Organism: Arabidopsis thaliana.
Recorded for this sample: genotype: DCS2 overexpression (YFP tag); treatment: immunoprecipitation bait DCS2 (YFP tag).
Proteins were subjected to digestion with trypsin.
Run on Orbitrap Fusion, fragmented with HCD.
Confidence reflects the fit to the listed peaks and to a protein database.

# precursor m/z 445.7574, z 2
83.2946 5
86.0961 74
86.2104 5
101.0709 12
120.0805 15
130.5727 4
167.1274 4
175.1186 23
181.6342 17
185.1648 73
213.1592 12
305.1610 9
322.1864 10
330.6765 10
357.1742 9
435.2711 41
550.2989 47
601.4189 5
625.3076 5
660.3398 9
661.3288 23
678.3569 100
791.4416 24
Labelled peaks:
175.12  y(1)
322.19  y(2)
435.27  y(3)
550.30  y(4)
678.36  y(5)
791.44  y(6)
213.16  b(2)
305.16  y(2)-NH3
660.34  y(5)-H2O
661.33  y(5)-NH3
330.68  y(5)-H2O++
185.16  a(2)
357.17  int(LQD)
86.10  L/I immonium
101.07  Q immonium
120.08  F immonium
Proposed peptide: VLQDLFR
Estimated confidence: 99%
PTMs: none
Molecular formula: C41H67N11O11
Calculated mass: 889.5022 Da
Precursor error: -2.1 ppm
Share of listed intensity explained: 92%
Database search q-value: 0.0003
Neutral mass: 889.500 Da
Stretches of unproven order: none